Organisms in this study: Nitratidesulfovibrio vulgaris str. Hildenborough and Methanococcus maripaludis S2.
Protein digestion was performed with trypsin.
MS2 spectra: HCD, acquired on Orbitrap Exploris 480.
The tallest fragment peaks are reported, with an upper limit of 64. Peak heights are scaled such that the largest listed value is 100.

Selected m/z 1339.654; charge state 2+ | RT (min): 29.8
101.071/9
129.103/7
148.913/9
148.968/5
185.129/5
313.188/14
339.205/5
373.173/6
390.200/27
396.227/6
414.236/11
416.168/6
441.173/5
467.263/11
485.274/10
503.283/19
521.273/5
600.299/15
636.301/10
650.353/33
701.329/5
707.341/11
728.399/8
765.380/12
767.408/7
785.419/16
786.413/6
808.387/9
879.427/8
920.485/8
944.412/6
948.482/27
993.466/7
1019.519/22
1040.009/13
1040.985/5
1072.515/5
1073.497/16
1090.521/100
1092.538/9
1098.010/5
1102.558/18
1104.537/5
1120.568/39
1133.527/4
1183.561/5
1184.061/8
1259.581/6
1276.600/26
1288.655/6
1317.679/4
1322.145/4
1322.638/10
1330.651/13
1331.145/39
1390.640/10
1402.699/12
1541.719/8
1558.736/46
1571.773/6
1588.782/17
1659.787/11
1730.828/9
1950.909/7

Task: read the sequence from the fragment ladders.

Since the precursor at m/z 1339.654 has charge 2+, its neutral mass is 2677.293 Da.

Stepping through the y ions from the C-terminus, beginning from water plus a proton (19.018):
y 390.200: +371.182 = a gap (residues unknown)
y 503.283: +113.083 = L/I
y 650.353: +147.070 = F
y 765.380: +115.027 = D
y 879.427: +114.047 = N
y 993.466: +114.039 = N
y 1090.521: +97.055 = P
y 1276.600: +186.079 = W
y 1390.640: +114.040 = N
y 1558.736: +168.096 = a gap that fits A + P (order open)
y 1659.787: +101.051 = T
y 1730.828: +71.041 = A
y 1950.909: +220.081 = a gap that fits G + Y (order open)
Gap between the last y ion and the whole peptide (MH+): 727.39 = a gap (residues unknown)

The b ladder begins at 1.007 (a proton) and is read from the N-terminus:
b2 185.129: +184.122 = a gap that fits A + L/I (order open)
b3 313.188: +128.059 = Q
b4 414.236: +101.048 = T
b5 485.274: +71.038 = A
b6 600.299: +115.025 = D
b7 728.399: +128.100 = K
b8 785.419: +57.020 = G
b9 948.482: +163.063 = Y
b10 1019.519: +71.037 = A
b11 1120.568: +101.049 = T
b13 1288.655: +168.087 = a gap that fits A + P (order open)
b14 1402.699: +114.044 = N
b15 1588.782: +186.083 = W

That gives (184.122 Da)QTADKGYAT(168.087 Da)NWPNNDFL(371.182 Da); these steps do not settle the rest. I and L are not distinguished.

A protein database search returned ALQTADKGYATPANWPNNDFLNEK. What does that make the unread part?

- AL: calculated 184.121, observed 184.122
- PA: calculated 168.090, observed 168.087
- NEK: calculated 371.180, observed 371.182
Total: 2677.277 Da calculated, 2677.293 Da from the precursor.

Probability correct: 99%
Fragment assignments:
- 101.071: immonium Q
- 129.103: y1-H2O
- 185.129: b2
- 313.188: b3
- 373.173: y3-NH3
- 390.200: y3
- 396.227: b4-H2O
- 414.236: b4
- 441.173: int(PNND)
- 467.263: b5-H2O
- 485.274: b5
- 503.283: y4
- 600.299: b6
- 650.353: y5
- 701.329: int(PNNDFL)
- 728.399: b7
- 765.380: y6
- 767.408: b8-H2O
- 785.419: b8
- 879.427: y7
- 920.485: a9
- 948.482: b9
- 993.466: y8
- 1019.519: b10
- 1040.009: y18²⁺
- 1072.515: y9-H2O
- 1073.497: y9-NH3
- 1090.521: y9
- 1102.558: b11-H2O
- 1120.568: b11
- 1183.561: y21²⁺
- 1184.061: y21²⁺ 13C
- 1259.581: y10-NH3
- 1276.600: y10
- 1288.655: b13
- 1330.651: parent-H2O²⁺
- 1331.145: parent-NH3²⁺
- 1390.640: y11
- 1402.699: b14
- 1541.719: y13-NH3
- 1558.736: y13
- 1588.782: b15
- 1659.787: y14
- 1730.828: y15
- 1950.909: y17